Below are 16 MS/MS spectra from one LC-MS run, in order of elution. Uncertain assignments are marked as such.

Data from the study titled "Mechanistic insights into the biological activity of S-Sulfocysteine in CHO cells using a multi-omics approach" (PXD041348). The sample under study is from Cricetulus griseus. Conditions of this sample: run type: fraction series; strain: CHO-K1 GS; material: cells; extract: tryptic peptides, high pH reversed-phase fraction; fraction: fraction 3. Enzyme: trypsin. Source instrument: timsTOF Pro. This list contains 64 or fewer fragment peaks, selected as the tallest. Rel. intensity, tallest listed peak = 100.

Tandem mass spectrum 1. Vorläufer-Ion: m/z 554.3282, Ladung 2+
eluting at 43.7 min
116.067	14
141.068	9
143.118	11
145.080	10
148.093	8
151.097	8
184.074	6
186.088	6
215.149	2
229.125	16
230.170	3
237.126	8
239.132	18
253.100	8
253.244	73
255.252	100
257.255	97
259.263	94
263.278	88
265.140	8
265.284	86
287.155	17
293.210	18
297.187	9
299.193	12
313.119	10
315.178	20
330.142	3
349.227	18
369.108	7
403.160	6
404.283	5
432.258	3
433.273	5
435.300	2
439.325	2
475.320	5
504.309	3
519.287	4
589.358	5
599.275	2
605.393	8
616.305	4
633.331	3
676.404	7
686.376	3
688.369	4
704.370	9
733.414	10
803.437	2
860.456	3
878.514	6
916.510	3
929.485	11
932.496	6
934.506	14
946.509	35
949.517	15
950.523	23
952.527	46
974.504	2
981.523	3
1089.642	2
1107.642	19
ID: (tmtpro)-VANSGISR
Estimated probability: 0.90
Mods: a TMTpro tag on the N-terminus; Error: +4.5 ppm; Bonds covered: 5 of 7; Residues whose order the peaks leave open: I6-R8
Peak annotations: 404.283 (b(1)) | 432.258 (y(4)) | 475.320 (b(2)) | 519.287 (y(5)) | 589.358 (b(3)) | 616.305 (y(6)-NH3) | 633.331 (y(6)) | 676.404 (b(4)) | 704.370 (y(7)) | 733.414 (b(5)) | 916.510 (b(7)-NH3) | 1107.642 (precursor)

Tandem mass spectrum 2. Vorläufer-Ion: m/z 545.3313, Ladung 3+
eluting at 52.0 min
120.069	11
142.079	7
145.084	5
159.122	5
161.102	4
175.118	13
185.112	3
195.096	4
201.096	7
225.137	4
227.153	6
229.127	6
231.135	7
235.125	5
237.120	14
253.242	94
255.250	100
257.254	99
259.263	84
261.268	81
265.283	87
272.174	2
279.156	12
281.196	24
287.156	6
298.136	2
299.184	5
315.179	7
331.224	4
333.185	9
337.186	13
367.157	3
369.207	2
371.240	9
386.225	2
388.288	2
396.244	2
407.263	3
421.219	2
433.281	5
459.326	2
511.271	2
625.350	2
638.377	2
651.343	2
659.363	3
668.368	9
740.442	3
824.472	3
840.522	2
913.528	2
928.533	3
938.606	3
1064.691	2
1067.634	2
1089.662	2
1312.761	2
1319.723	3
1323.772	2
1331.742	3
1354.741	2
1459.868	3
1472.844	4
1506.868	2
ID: (tmtpro)-QTK(tmtpro)PAEVPR
Estimated probability: 0.90
Mods: a TMTpro tag on the N-terminus and a TMTpro tag on K3; Error: -5.4 ppm; Bonds covered: 5 of 8; Residues whose order the peaks leave open: T2-K3, P4-E6
Peak annotations: 175.118 (y(1)) | 272.174 (y(2)) | 371.240 (y(3)) | 433.281 (b(1)) | 651.343 (y(6)-NH3) | 668.368 (y(6)) | 1459.868 (b(8))

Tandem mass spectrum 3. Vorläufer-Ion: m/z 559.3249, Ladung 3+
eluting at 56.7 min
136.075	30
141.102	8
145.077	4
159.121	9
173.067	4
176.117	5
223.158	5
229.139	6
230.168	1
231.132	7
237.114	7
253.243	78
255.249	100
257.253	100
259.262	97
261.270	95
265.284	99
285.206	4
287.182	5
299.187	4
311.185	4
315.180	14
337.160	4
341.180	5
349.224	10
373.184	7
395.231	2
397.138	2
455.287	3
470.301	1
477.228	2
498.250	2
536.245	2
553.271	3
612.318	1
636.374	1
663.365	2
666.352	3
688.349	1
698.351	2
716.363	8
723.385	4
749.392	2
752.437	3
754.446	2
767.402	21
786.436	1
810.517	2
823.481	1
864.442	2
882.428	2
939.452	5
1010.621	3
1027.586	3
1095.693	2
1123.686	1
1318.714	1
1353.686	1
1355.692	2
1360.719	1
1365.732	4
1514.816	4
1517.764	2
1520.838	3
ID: (tmtpro)-K(tmtpro)GDTIYNTR
Estimated probability: 0.90
Mods: a TMTpro tag on the N-terminus and a TMTpro tag on K1; Error: -1.3 ppm; Bonds covered: 5 of 8; Taxon: Cricetulus griseus; Residues whose order the peaks leave open: Y6-R9
Peak annotations: 136.075 (immonium Y) | 373.184 (y(3)-NH3) | 455.287 (b(3)(2+)) | 536.245 (y(4)-NH3) | 553.271 (y(4)) | 666.352 (y(5)) | 749.392 (y(6)-H2O) | 767.402 (y(6)) | 882.428 (y(7)) | 939.452 (y(8)) | 1010.621 (b(4)) | 1095.693 (a(5)) | 1123.686 (b(5))

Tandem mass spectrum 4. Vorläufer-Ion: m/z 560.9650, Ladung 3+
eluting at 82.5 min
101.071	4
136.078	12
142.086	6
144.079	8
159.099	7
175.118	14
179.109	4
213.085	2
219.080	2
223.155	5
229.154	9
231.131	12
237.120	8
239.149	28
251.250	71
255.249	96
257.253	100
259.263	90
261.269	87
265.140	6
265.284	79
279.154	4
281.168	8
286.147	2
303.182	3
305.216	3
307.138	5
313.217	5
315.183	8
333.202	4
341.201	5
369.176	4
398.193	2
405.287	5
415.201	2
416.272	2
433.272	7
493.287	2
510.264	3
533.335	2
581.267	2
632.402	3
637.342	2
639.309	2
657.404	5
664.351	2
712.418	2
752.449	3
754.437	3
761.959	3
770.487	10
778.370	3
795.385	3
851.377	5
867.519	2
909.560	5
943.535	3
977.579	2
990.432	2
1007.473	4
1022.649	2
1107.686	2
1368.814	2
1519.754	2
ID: (tmtpro)-QQLPDMEFGRR
Estimated probability: 0.90
Mods: a TMTpro tag on the N-terminus; Error: -0.4 ppm; Bonds covered: 5 of 10; Residues whose order the peaks leave open: Q2-L3, P4-D5, E7-R10
Peak annotations: 101.071 (immonium Q) | 175.118 (y(1)) | 305.216 (whole tag) | 398.193 (y(6)(2+)) | 433.272 (b(1)) | 533.335 (a(2)) | 664.351 (y(5)) | 754.437 (b(4)-NH3) | 778.370 (y(6)-NH3) | 795.385 (y(6)) | 990.432 (y(8)-NH3) | 1007.473 (y(8))
Looks chimeric with: (tmtpro)-K(tmtpro)GDIIQLQR (3+), giving 657.404 (y(5)) | 770.487 (y(6)) | 909.560 (b(3)) | 1022.649 (b(4))

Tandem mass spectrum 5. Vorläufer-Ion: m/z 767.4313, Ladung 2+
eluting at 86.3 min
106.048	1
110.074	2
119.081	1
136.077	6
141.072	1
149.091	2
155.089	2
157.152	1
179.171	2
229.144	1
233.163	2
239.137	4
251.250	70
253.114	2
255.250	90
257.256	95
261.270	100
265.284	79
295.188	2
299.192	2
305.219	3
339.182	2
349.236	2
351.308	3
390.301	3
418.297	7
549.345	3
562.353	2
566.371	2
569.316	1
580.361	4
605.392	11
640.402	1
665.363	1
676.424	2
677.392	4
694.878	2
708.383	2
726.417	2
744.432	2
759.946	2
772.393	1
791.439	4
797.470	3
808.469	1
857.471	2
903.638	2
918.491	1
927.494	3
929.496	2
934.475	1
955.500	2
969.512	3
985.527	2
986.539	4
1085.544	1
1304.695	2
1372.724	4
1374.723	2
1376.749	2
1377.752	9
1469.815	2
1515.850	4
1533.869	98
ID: (tmtpro)-LMQNYEK(tmtpro)
Estimated probability: 0.90
Mods: a TMTpro tag on the N-terminus and a TMTpro tag on K7; Error: -2.4 ppm; Bonds covered: 5 of 6; Taxon: Cricetulus griseus; Residues whose order the peaks leave open: E6-K7
Peak annotations: 136.077 (immonium Y) | 390.301 (a(1)) | 418.297 (b(1)) | 549.345 (b(2)) | 562.353 (y(2)-H2O) | 580.361 (y(2)) | 677.392 (b(3)) | 791.439 (b(4)) | 857.471 (y(4)) | 985.527 (y(5))

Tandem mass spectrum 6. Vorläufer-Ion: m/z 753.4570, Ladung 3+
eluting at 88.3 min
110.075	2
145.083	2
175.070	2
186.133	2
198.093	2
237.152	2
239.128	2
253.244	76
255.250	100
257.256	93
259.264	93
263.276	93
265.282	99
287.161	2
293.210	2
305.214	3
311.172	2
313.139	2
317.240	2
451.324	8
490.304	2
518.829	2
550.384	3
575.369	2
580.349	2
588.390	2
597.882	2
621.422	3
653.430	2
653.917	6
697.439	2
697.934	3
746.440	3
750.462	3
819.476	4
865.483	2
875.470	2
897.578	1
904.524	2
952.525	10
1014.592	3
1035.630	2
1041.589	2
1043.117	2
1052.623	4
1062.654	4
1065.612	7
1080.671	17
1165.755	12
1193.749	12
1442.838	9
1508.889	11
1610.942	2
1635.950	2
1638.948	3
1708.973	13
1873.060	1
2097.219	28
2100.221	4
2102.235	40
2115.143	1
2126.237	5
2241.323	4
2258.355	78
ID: (tmtpro)-K(tmtpro)QNTILSDEAVK(tmtpro)
Estimated probability: 0.90
Mods: a TMTpro tag on the N-terminus, a TMTpro tag on K1 and a TMTpro tag on K12; Error: +1.3 ppm; Bonds covered: 9 of 11; Residues whose order the peaks leave open: K1-N3
Peak annotations: 305.214 (whole tag) | 451.324 (y(1)) | 490.304 (b(3)(2+)) | 550.384 (y(2)) | 621.422 (y(3)) | 653.917 (b(6)(2+)) | 697.439 (b(7)(2+)) | 746.440 (b(8)-NH3(2+)) | 750.462 (y(4)) | 819.476 (b(9)(2+)) | 865.483 (y(5)) | 904.524 (b(11)(2+)) | 952.525 (y(6)) | 1062.654 (b(4)-H2O) | 1065.612 (y(7)) | 1080.671 (b(4)) | 1165.755 (a(5)) | 1193.749 (b(5)) | 1508.889 (b(8)) | 1708.973 (b(10)) | 2258.355 (precursor)

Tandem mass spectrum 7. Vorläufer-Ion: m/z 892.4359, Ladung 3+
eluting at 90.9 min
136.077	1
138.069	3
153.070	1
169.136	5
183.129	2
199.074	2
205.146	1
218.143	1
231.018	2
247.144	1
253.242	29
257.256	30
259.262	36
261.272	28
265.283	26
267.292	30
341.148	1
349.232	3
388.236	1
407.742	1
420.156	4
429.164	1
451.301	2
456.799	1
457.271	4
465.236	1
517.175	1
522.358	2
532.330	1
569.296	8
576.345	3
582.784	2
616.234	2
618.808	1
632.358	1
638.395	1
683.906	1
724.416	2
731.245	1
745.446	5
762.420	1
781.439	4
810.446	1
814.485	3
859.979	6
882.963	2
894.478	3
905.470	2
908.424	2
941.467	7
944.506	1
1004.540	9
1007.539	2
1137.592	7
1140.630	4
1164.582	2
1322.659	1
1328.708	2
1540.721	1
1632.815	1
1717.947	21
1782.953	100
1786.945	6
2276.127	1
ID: (tmtpro)-AQAGLC(cam)VC(cam)ASSEPVC(cam)GSDAK(tmtpro)
Estimated probability: 0.90
Mods: a TMTpro tag on the N-terminus, carbamidomethylation on C6, carbamidomethylation on C8, carbamidomethylation on C15 and a TMTpro tag on K20; Error: -5.7 ppm; Bonds covered: 11 of 19; Taxon: Cricetulus griseus; Residues whose order the peaks leave open: A1-G4, A9-S10, S11-E12, P13-V14, S17-D18, A19-K20
Peak annotations: 522.358 (y(2)) | 569.296 (y(8)(2+)) | 632.358 (b(4)) | 724.416 (y(4)) | 745.446 (b(5)) | 781.439 (y(5)) | 905.470 (b(6)) | 941.467 (y(6)) | 1004.540 (b(7)) | 1137.592 (y(8)) | 1164.582 (b(8)) | 1322.659 (b(10))

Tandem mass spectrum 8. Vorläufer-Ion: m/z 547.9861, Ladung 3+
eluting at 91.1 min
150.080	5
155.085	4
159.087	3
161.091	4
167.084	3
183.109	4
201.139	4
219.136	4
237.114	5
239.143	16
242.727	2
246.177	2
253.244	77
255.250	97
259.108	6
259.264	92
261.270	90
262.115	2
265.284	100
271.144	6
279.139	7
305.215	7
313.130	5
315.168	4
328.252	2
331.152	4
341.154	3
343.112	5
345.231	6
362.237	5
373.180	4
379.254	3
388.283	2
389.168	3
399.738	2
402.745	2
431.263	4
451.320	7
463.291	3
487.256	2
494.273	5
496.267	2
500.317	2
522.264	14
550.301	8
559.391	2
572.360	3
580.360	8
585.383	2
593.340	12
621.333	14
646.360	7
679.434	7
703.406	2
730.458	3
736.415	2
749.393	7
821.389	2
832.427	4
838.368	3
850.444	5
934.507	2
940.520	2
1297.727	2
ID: (tmtpro)-GC(cam)VQTLVEK(tmtpro)
Estimated probability: 0.90
Mods: a TMTpro tag on the N-terminus, carbamidomethylation on C2 and a TMTpro tag on K9; Error: -3.2 ppm; Bonds covered: 8 of 8; Residues whose order the peaks leave open: none
Peak annotations: 305.215 (whole tag) | 362.237 (b(1)) | 451.320 (y(1)) | 494.273 (a(2)) | 522.264 (b(2)) | 580.360 (y(2)) | 593.340 (a(3)) | 621.333 (b(3)) | 679.434 (y(3)) | 749.393 (b(4)) | 832.427 (b(5)-H2O) | 850.444 (b(5))

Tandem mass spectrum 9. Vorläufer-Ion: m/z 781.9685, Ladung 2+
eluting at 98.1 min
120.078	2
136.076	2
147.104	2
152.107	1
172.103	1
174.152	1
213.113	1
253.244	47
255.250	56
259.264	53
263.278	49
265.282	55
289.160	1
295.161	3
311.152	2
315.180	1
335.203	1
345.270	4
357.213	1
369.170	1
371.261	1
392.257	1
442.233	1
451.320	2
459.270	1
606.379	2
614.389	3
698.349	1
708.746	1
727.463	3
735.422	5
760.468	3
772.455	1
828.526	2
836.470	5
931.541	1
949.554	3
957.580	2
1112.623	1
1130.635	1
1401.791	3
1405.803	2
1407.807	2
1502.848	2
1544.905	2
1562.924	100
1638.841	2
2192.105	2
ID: (tmtpro)-SLTETIYK(tmtpro)
Estimated probability: 0.90
Mods: a TMTpro tag on the N-terminus and a TMTpro tag on K8; Error: +0.8 ppm; Bonds covered: 5 of 7; Residues whose order the peaks leave open: S1-T3
Peak annotations: 136.076 (immonium Y) | 451.320 (y(1)) | 606.379 (b(3)) | 614.389 (y(2)) | 727.463 (y(3)) | 735.422 (b(4)) | 836.470 (b(5)) | 931.541 (b(6)-H2O) | 949.554 (b(6)) | 1112.623 (b(7)) | 1562.924 (precursor)

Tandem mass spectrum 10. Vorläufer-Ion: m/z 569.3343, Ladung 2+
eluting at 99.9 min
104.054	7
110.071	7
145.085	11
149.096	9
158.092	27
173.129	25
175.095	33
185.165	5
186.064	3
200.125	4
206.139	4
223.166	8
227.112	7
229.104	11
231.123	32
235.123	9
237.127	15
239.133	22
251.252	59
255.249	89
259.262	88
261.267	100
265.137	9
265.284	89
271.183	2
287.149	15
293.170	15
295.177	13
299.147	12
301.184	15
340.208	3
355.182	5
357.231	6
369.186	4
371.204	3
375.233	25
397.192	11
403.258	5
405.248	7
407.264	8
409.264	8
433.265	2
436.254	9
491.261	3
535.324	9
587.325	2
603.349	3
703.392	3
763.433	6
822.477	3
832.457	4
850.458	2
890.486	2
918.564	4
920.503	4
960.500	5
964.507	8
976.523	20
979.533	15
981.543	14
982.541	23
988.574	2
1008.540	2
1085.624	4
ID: (tmtpro)-MVLDSLR
Estimated probability: 0.90
Mods: a TMTpro tag on the N-terminus; Error: -0.7 ppm; Bonds covered: 4 of 6; Taxon: Cricetulus griseus; Residues whose order the peaks leave open: L3-D4, L6-R7
Peak annotations: 104.054 (immonium M) | 158.092 (y(1)-NH3) | 293.170 (y(5)-H2O(2+)) | 357.231 (y(3)-H2O) | 375.233 (y(3)) | 436.254 (b(1)) | 535.324 (b(2)) | 603.349 (y(5)) | 763.433 (b(4)) | 832.457 (b(5)-H2O) | 850.458 (b(5))

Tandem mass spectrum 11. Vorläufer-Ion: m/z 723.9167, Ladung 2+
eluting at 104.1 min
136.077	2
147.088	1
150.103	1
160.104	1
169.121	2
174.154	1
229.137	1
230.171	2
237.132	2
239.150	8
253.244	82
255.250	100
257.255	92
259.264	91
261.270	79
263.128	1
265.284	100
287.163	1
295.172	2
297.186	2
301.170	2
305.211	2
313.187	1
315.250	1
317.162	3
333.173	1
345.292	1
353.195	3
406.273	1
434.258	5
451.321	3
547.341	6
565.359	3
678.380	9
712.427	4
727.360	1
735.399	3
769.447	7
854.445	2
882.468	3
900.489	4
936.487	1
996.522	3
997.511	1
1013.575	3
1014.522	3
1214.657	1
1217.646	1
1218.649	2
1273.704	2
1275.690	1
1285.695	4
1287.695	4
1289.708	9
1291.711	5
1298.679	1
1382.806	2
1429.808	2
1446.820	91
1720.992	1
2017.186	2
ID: (tmtpro)-ELMGFNK(tmtpro)
Estimated probability: 0.90
Mods: a TMTpro tag on the N-terminus and a TMTpro tag on K7; Error: -0.6 ppm; Bonds covered: 6 of 6; Taxon: Cricetulus griseus; Residues whose order the peaks leave open: none
Peak annotations: 305.211 (whole tag) | 434.258 (b(1)) | 451.321 (y(1)) | 547.341 (b(2)) | 565.359 (y(2)) | 678.380 (b(3)) | 712.427 (y(3)) | 735.399 (b(4)) | 769.447 (y(4)) | 882.468 (b(5)) | 900.489 (y(5)) | 996.522 (b(6)) | 1013.575 (y(6)) | 1446.820 (precursor)

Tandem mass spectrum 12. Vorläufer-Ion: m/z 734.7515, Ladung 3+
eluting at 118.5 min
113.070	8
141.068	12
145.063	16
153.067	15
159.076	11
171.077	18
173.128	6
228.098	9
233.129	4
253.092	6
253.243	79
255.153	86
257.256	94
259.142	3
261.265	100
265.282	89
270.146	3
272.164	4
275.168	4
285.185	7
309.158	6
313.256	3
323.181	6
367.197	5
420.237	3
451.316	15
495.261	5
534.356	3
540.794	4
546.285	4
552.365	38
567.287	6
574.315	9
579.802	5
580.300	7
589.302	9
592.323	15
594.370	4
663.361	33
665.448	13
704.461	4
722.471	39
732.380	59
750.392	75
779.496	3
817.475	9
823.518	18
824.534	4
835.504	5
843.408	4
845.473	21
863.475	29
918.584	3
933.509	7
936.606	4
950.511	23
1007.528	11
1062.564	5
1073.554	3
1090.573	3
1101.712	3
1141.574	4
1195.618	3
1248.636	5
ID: (tmtpro)-DATASLSGTSALTGLTK(tmtpro)
Estimated probability: 0.99
Mods: a TMTpro tag on the N-terminus and a TMTpro tag on K17; Error: -3.3 ppm; Bonds covered: 14 of 16; Residues whose order the peaks leave open: A2-T3, T9-S10
Peak annotations: 420.237 (b(1)) | 451.316 (y(1)) | 534.356 (y(2)-H2O) | 552.365 (y(2)) | 574.315 (b(3)-H2O) | 592.323 (b(3)) | 663.361 (b(4)) | 665.448 (y(3)) | 704.461 (y(4)-H2O) | 722.471 (y(4)) | 732.380 (b(5)-H2O) | 750.392 (b(5)) | 823.518 (y(5)) | 845.473 (b(6)-H2O) | 863.475 (b(6)) | 918.584 (y(6)-H2O) | 936.606 (y(6)) | 950.511 (b(7)) | 1007.528 (b(8)) | 1090.573 (b(9)-H2O) | 1195.618 (b(10)) | 1248.636 (b(11)-H2O)

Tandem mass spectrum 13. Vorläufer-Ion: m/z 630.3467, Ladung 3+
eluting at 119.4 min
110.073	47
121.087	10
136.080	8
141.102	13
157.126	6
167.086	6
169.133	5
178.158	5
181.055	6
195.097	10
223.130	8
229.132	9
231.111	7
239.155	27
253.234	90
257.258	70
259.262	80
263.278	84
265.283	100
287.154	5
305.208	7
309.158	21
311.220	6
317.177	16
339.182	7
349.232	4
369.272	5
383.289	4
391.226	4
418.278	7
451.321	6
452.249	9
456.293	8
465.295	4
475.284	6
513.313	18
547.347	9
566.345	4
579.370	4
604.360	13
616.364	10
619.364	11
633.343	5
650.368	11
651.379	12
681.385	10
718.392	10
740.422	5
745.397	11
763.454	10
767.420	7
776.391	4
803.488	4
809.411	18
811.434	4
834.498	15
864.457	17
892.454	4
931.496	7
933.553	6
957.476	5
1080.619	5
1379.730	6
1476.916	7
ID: (tmtpro)-M(ox)LDEFVALHGPALR
Estimated probability: 0.99
Mods: a TMTpro tag on the N-terminus and oxidation on M1; Error: -1.0 ppm; Bonds covered: 8 of 13; Taxon: Cricetulus griseus; Residues whose order the peaks leave open: L2-E4, P11-R14
Peak annotations: 110.073 (immonium H) | 317.177 (y(6)-NH3(2+)) | 452.249 (b(1)) | 456.293 (y(4)) | 513.313 (y(5)) | 616.364 (b(3)-CH4SO) | 633.343 (y(6)-NH3) | 650.368 (y(6)) | 763.454 (y(7)) | 809.411 (b(4)) | 834.498 (y(8)) | 933.553 (y(9)) | 1080.619 (y(10))

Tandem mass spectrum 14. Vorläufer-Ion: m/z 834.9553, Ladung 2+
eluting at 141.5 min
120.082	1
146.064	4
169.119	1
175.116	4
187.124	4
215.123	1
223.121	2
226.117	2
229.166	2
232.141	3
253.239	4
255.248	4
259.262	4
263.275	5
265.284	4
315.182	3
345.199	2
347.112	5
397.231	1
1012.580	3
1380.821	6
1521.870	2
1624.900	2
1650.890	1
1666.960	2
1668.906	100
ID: (ac)-MDVLRPQLITIDGR
Estimated probability: 0.90
Mods: acetylation on the N-terminus; Error: -4.1 ppm; Bonds covered: 4 of 13; Taxon: Cricetulus griseus; Residues whose order the peaks leave open: M1-D2, V3-R5, P6-D12
Peak annotations: 146.064 (a(1)) | 175.116 (y(1)) | 232.141 (y(2)) | 1012.580 (y(9)) | 1380.821 (y(12)) | 1668.906 (precursor)

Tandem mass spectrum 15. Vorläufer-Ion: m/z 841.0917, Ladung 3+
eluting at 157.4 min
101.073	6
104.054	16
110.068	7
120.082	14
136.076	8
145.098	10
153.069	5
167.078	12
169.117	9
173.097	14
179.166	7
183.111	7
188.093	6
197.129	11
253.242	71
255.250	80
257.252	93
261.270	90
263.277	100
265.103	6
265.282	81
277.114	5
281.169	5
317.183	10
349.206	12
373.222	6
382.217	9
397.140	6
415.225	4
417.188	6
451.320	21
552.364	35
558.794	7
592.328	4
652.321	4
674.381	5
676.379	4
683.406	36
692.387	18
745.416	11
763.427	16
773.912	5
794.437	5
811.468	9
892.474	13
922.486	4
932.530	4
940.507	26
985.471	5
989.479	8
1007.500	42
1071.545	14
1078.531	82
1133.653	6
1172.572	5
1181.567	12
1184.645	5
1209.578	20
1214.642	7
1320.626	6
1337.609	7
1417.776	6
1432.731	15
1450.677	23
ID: (tmtpro)-ASQTAEDAMQIMEQMTK(tmtpro)
Estimated probability: 0.99
Mods: a TMTpro tag on the N-terminus and a TMTpro tag on K17; Error: +0.5 ppm; Bonds covered: 13 of 16; Residues whose order the peaks leave open: A1-T4
Peak annotations: 104.054 (immonium M) | 451.320 (y(1)) | 552.364 (y(2)) | 674.381 (b(4)-H2O) | 683.406 (y(3)) | 692.387 (b(4)) | 745.416 (b(5)-H2O) | 763.427 (b(5)) | 794.437 (y(4)-NH3) | 811.468 (y(4)) | 892.474 (b(6)) | 922.486 (y(5)-H2O) | 940.507 (y(5)) | 989.479 (b(7)-H2O) | 1007.500 (b(7)) | 1071.545 (y(6)) | 1078.531 (b(8)) | 1184.645 (y(7)) | 1209.578 (b(9)) | 1320.626 (b(10)-NH3) | 1337.609 (b(10)) | 1432.731 (b(11)-H2O)

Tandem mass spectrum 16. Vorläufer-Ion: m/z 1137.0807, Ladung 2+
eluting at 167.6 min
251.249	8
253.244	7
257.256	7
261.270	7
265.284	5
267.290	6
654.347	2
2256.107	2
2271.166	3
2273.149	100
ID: (tmtpro)-EALSSWLQEGVDGFQFR
Estimated probability: 0.60
Alternative assignments: something unlisted [0.40]
Peak annotations: 654.347 (y(5)) | 2273.149 (precursor)